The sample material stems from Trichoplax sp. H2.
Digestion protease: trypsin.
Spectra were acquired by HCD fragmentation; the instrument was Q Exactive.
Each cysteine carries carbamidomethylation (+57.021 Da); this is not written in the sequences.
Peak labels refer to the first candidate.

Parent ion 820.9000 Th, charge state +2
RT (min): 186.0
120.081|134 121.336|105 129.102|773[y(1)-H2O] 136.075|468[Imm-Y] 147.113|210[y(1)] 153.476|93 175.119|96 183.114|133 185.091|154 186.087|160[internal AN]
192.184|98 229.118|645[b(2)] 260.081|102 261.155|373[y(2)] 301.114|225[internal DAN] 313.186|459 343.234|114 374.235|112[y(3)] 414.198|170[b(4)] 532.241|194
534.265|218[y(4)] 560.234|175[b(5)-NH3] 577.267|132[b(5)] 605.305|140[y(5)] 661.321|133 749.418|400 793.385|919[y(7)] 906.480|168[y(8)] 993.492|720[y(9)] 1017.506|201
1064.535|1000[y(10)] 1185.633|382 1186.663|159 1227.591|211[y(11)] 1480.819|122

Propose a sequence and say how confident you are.
LDANYASLSTACLNK (confidence 99%)

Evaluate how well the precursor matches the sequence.
The calculated value is m/z 820.9011, and the resulting error is -1.3 ppm.

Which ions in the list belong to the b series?
b2, b4 and b5.

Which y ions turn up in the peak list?
y1, y2, y3, y4, y5, y7, y8, y9, y10 and y11.